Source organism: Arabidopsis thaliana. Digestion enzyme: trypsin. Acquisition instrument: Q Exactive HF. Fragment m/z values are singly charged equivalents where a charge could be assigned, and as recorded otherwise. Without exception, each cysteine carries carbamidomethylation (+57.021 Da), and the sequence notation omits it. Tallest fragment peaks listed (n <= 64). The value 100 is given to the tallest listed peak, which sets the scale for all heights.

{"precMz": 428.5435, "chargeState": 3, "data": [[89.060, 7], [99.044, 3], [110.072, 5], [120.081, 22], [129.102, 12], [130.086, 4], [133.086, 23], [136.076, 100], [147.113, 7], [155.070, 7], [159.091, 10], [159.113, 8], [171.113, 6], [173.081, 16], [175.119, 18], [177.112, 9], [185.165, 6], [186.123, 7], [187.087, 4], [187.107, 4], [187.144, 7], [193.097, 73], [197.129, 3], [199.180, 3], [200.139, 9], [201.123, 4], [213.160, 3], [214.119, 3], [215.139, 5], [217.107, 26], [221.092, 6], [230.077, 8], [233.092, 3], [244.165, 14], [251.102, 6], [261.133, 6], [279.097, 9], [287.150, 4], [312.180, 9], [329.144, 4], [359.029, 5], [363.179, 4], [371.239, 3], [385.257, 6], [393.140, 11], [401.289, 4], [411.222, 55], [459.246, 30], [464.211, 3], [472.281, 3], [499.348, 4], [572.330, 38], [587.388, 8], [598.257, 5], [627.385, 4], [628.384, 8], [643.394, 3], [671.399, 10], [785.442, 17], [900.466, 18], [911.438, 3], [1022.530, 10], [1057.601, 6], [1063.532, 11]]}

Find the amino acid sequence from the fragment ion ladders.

For the precursor at m/z 428.5435 in charge state 3+, the neutral mass is 1282.609 Da.

Beginning at water plus a proton (19.018), read the y ions from the C-terminus:
y1 175.119: +156.101 = R
y2 312.180: +137.061 = H
y3 459.246: +147.066 = F
y4 572.330: +113.084 = L/I
y5 671.399: +99.069 = V
y6 785.442: +114.043 = N
y7 900.466: +115.024 = D
y8 1063.532: +163.066 = Y
End of the y ladder to MH+: 220.08 = a gap that could be G + Y

Partial sequence: {220.08}YDNVLFHR. Each L may be isoleucine.

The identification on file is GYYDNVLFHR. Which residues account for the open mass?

GY accounts for the 220.08 gap (calc. 220.085).
Its calculated mass is 1282.609 Da, and the precursor gives 1282.609.

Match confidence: secure
Matched peaks:
imm(Y)	136.076
a2	193.097
y4	572.330
y3	459.246
imm(F)	120.081
y7	900.466
y1	175.119
y6	785.442
y8	1063.532
internal YDN	393.140
y5	671.399
internal YD	279.097
y2	312.180
internal DN	230.077
internal NV-28	186.123
b2	221.092
internal YD-28	251.102
internal VL-28	185.165
imm(H)	110.072
internal DNV	329.144
internal NV	214.119
internal VL	213.160